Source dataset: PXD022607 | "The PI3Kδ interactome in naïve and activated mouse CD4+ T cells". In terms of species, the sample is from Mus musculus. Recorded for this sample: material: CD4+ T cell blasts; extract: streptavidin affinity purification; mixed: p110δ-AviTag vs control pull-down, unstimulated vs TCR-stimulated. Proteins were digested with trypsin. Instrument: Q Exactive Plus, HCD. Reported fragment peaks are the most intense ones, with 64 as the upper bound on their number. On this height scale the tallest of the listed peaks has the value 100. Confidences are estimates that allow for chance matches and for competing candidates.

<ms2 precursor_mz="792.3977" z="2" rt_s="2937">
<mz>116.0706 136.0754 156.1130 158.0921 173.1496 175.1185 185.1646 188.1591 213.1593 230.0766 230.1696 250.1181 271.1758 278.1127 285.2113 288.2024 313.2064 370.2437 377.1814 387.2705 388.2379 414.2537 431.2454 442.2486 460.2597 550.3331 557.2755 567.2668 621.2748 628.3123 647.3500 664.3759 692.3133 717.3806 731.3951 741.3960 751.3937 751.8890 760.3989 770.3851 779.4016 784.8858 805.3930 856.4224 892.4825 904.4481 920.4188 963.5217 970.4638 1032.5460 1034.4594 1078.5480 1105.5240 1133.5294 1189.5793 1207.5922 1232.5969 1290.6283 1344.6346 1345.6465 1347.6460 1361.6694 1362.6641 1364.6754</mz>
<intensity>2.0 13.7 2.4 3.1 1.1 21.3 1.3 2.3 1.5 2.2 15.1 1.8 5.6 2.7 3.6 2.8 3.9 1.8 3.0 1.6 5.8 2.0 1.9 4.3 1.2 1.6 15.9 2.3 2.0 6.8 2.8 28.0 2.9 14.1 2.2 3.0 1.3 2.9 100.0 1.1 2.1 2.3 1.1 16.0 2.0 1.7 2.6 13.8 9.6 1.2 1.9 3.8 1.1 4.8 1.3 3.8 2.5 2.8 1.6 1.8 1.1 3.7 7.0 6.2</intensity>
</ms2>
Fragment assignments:
m/z 175.1185: y1
m/z 288.2024: y2
m/z 387.2705: y3
m/z 550.3331: y4
m/z 664.3759: y5
m/z 779.4016: y6
m/z 892.4825: y7
m/z 963.5217: y8
m/z 1078.5480: y9
m/z 1207.5922: y10
m/z 621.2748: b3
m/z 692.3133: b4
m/z 805.3930: b5
m/z 920.4188: b6
m/z 1034.4594: b7
m/z 158.0921: y1-NH3
m/z 271.1758: y2-NH3
m/z 370.2437: y3-NH3
m/z 647.3500: y5-NH3
m/z 1189.5793: y10-H2O
m/z 442.2486: b2-CH4SO
m/z 557.2755: b3-CH4SO
m/z 628.3123: b4-CH4SO
m/z 741.3960: b5-CH4SO
m/z 856.4224: b6-CH4SO
m/z 970.4638: b7-CH4SO
m/z 1133.5294: b8-CH4SO
m/z 1232.5969: b9-CH4SO
m/z 760.3989: prec-CH4SO++
m/z 377.1814: int(NYV)
m/z 136.0754: imm(Y)
m/z 230.1696: tag ion
Candidate sequences:
#1 [+229.1629]-M[+15.9949]EDALDNYVIR	0.99
Modifications: a TMT 6/10/11-plex tag on the N-terminus and oxidation on M1 | Molecular formula: C65[13C]4H111N16[15N]O23S | Intensity explained: 77% | Bonds covered: 10 of 10 | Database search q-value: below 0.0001 | From protein: Propionyl-CoA carboxylase alpha chain, mitochondrial (Pcca, Q91ZA3)